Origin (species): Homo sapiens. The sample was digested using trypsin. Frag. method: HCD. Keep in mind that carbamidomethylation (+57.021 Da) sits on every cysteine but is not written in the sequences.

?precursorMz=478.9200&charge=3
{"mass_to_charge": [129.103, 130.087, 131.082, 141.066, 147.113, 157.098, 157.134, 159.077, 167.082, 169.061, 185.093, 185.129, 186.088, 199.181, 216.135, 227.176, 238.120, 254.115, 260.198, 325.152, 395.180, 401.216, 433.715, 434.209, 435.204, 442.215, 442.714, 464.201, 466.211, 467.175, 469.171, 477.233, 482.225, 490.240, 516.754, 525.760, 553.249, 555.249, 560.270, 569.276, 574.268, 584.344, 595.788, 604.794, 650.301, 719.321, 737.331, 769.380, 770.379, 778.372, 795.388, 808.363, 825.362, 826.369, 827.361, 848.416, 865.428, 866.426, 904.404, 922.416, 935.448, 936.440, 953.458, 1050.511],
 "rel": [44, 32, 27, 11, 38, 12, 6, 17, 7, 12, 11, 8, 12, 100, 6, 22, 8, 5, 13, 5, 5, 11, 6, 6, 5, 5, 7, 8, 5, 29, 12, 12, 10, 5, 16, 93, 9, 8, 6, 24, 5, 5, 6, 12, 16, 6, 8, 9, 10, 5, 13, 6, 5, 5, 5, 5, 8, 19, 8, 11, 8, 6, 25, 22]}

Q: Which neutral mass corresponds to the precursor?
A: (m/z − 1.00728) × 3 = 1433.738 Da.

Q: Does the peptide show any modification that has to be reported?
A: Yes, oxidation on M12.

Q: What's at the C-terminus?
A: Lysine, i.e. K.

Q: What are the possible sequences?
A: LLASANLEEVTM[Oxidation]K
Confidence in the match: high, 90%

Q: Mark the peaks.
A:
a(2): 199.18
y(9)++: 525.76
y(1)-H2O: 129.10
y(1): 147.11
y(1)-NH3: 130.09
internal AS-CO: 131.08
y(10)++: 569.28
y(9): 1050.51
b(2): 227.18
internal AS: 159.08
y(9)-H2O++: 516.75
y(11)++: 604.79
y(4)-NH3: 477.23
internal AN: 186.09
internal AS-H2O: 141.07
internal LA: 185.13
y(7): 865.43
y(10)-H2O++: 560.27
internal LA-CO: 157.13
y(11)-H2O++: 595.79
y(8)++: 490.24
y(7)-NH3: 848.42

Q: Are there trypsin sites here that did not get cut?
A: Missed cleavages: none.

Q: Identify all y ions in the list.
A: y1, y7, y8, y9, y10 and y11.